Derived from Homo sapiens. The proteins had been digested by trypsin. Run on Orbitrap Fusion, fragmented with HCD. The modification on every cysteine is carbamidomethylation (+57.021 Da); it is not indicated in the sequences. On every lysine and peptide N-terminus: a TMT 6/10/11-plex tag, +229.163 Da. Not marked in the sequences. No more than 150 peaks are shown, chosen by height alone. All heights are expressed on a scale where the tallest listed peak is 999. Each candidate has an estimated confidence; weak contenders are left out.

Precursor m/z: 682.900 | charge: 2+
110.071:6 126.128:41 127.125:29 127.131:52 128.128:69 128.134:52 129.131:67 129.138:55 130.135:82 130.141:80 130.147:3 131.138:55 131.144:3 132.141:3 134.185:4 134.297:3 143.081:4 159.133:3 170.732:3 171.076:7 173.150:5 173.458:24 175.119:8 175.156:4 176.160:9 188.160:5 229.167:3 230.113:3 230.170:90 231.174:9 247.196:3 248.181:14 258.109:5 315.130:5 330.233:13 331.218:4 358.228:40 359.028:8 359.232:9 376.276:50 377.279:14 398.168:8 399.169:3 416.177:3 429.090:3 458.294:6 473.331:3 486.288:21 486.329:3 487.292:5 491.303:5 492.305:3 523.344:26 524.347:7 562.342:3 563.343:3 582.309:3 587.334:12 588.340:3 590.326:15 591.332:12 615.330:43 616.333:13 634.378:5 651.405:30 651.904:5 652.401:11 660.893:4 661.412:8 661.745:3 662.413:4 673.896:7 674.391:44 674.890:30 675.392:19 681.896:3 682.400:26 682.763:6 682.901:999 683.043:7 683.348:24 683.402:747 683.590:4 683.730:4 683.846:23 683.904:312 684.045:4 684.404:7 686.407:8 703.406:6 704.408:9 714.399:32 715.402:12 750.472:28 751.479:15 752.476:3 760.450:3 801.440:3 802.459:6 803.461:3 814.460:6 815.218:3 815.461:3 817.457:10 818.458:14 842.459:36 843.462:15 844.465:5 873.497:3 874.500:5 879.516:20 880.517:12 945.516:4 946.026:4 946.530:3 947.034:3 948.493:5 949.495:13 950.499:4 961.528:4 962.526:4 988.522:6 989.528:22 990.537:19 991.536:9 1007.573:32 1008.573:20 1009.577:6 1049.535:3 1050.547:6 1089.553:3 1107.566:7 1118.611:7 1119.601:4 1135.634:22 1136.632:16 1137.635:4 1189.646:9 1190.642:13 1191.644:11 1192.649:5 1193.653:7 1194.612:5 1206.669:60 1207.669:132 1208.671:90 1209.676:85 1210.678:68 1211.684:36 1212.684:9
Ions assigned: 376.276 [y1], 523.344 [y2], 651.405 [y3], 750.472 [y4], 879.516 [y5], 1007.573 [y6], 358.228 [b1], 486.288 [b2], 615.330 [b3], 714.399 [b4], 842.459 [b5], 989.528 [b6], 634.378 [y3-NH3], 330.233 [a1], 458.294 [a2], 587.334 [a3], 686.407 [a4], 814.460 [a5], 961.528 [a6], 673.896 [precursor-H2O++], 674.391 [precursor-NH3++], 682.901 [precursor++], 230.170 [intact tag], 126.128 [reporter ion], 127.125 [reporter ion], 127.131 [reporter ion], 128.128 [reporter ion], 128.134 [reporter ion], 129.131 [reporter ion], 129.138 [reporter ion], 130.135 [reporter ion], 130.141 [reporter ion], 130.147 [reporter ion], 131.138 [reporter ion], 131.144 [reporter ion], 132.141 [reporter ion M+1], 231.174 [intact tag M+1], 359.232 [b1 M+1], 377.279 [y1 M+1], 487.292 [b2 M+1], 524.347 [y2 M+1], 588.340 [a3 M+1], 616.333 [b3 M+1], 674.890 [precursor-NH3++ M+1], 675.392 [precursor-NH3++ M+2], 683.402 [precursor++ M+1], 715.402 [b4 M+1], 751.479 [y4 M+1], 752.476 [y4 M+2], 815.461 [a5 M+1], 843.462 [b5 M+1], 844.465 [b5 M+2], 880.517 [y5 M+1], 962.526 [a6 M+1], 990.537 [b6 M+1], 991.536 [b6 M+2], 1008.573 [y6 M+1], 1009.577 [y6 M+2]
Call: QQEVQFK - very high
Modified residues: only the fixed ones; Molecular formula: C56[13C]8H103N13[15N]2O17; Monoisotopic mass: 1363.7865 Da; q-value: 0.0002; Species: Homo sapiens; Observed mass: 1363.785 Da; Residues the ladder does not order: none